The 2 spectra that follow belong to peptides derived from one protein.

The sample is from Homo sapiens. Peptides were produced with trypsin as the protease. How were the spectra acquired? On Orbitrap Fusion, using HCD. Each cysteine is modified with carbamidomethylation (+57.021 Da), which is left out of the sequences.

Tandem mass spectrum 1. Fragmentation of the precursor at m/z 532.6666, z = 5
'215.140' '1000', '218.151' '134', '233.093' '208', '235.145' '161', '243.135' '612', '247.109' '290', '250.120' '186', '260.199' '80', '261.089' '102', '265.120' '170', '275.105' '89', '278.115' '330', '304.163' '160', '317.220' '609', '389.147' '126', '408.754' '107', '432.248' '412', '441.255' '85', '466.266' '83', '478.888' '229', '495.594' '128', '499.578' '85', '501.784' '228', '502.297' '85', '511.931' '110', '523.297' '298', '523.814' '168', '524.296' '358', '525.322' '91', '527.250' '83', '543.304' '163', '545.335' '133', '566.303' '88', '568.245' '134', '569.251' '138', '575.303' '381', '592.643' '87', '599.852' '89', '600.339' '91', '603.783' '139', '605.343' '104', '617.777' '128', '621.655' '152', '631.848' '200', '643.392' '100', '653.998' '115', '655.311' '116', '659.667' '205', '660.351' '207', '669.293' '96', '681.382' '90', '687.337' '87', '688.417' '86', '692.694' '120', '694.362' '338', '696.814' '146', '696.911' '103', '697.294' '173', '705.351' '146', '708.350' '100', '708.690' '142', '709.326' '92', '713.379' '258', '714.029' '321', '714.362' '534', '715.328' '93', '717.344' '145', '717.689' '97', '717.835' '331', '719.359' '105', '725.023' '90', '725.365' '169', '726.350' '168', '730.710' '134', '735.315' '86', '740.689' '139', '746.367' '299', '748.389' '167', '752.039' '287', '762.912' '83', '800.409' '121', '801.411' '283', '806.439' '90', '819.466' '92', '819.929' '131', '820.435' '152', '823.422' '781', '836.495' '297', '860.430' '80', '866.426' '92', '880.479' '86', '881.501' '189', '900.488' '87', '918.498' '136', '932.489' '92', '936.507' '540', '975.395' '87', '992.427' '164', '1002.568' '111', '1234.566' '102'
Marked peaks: 260.199 y2 +IK; 317.220 y3 +G; 432.248 y4 +N[Deamidated]; 408.754 y7++ +KQK; 466.266 y8++ +D; 1002.568 y9 +A; 501.784 y9++; 575.303 y10++ +M[Oxidation]; 631.848 y11++ +I; 713.379 y12++ +Y; 762.912 y13++ +V; 819.929 y14++ +N; 592.643 y15+++ +H; 621.655 y16+++ +S; 659.667 y17+++ +N; 714.029 y18+++ +Y; 752.039 y19+++ +N; 243.135 b2 +LE; 568.245 b9++; 1234.566 b10 +V; 617.777 b10++; 543.304 y10-CH4SO++; 566.303 y10-H2O++; 681.382 y12-CH4SO++; 215.140 a2; 714.362 y18+++ isotope; 820.435 y14++ isotope
Proposed sequence: LEYNYNSHNVYIM[Oxidation]ADKQKN[Deamidated]GIK
Match confidence: 0.95

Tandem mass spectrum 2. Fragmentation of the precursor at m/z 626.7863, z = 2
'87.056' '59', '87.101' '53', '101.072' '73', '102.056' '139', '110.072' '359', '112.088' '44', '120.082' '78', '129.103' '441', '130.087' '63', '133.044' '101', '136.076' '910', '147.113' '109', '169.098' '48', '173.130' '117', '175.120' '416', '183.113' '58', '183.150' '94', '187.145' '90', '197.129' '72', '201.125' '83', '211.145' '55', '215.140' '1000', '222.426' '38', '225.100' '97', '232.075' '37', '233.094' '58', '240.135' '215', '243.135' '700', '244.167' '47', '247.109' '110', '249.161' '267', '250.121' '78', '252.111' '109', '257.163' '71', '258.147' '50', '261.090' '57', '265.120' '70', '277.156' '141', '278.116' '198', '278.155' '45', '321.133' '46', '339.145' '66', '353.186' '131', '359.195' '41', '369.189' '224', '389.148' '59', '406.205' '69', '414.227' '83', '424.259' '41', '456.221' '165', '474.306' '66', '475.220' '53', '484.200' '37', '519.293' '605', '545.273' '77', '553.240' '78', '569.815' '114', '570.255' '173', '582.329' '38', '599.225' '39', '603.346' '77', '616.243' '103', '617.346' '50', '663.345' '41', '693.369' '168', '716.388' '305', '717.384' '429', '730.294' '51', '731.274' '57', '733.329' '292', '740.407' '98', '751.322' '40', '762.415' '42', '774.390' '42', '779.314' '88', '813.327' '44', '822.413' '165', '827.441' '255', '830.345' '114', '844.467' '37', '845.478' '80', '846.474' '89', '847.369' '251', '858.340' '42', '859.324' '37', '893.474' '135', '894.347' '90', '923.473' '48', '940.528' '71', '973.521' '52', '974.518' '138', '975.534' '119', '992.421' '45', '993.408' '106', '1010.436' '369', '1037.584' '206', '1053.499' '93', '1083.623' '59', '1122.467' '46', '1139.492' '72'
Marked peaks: 369.189 y3 +HNV; 456.221 y4 +S; 733.329 y6 +YN; 847.369 y7 +N; 1010.436 y8 +Y; 243.135 b2 +LE; 553.240 y5-NH3; 830.345 y7-NH3; 992.421 y8-H2O; 993.408 y8-NH3; 215.140 a2; 321.133 internal NSH-H2O; 339.145 internal NSH; 87.056 imm(N); 102.056 imm(E); 110.072 imm(H); 136.076 imm(Y)
Proposed sequence: LEYNYNSHNV
Match confidence: 0.99

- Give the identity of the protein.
  Green fluorescent protein (GFP, P42212, Aequorea victoria).

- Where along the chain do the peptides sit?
  LEYNYNSHNV (141-150), LEYNYNSHNVYIMADKQKNGIK (141-162).

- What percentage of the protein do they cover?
  Residue count: 22 covered of 238 total (9%).